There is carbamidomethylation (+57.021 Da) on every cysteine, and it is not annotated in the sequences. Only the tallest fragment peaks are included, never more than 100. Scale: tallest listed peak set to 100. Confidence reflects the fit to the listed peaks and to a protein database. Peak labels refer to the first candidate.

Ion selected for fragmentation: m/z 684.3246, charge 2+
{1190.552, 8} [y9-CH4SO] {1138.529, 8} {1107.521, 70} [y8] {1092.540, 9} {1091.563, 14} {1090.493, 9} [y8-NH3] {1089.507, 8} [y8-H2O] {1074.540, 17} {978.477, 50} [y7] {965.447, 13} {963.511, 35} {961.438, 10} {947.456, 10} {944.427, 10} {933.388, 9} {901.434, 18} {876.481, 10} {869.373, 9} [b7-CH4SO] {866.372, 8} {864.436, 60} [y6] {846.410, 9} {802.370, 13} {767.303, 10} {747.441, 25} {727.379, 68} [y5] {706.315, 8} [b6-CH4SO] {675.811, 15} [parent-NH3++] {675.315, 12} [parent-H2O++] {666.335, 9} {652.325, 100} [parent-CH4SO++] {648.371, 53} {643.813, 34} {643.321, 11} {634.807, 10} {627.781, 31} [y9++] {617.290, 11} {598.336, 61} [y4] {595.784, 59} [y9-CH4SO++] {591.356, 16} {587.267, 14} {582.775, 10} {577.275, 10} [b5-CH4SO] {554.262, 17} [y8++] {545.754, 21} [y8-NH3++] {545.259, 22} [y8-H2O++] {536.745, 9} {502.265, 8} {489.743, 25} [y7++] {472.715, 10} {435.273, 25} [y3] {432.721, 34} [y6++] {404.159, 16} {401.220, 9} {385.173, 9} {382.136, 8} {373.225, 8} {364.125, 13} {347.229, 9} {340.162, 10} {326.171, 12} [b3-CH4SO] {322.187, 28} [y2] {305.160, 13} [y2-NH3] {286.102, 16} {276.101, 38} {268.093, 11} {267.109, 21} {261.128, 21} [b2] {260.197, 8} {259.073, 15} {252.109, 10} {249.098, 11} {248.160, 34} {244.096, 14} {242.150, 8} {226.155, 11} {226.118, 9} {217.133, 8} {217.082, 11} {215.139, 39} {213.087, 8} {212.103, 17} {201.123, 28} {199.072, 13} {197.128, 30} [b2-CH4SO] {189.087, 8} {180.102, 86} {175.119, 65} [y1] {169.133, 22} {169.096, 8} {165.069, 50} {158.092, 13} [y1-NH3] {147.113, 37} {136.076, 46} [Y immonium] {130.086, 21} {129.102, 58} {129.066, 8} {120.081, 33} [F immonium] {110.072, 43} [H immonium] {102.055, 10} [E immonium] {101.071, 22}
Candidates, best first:
1. LM[Oxidation]ENHEYLFR, 99%
Modified residues: oxidation on M2
Theoretical neutral mass: 1366.6340 Da
Error: +0.5 ppm
Matched intensity: 47%
Backbone bonds with an ion: 9 of 9
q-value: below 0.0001
Protein match: Titin isoform X1 (ttn.2, A0AC58GHF7)
Residues: 16760-16769
Organism: Danio rerio
Precursor neutral mass: 1366.635 Da
Order taken from the database: none
Probably mixed in: M[Oxidation]QQSEVGPFVTK (2+), giving y1 147.113, y2 248.160, b2 276.101, y3 347.229, b3 404.159, y6 648.371, y7 747.441, y8 876.481, y9 963.511

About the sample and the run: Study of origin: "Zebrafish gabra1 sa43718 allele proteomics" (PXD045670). The origin of the sample is Danio rerio. Protease used: trypsin. Spectrometer: Q Exactive.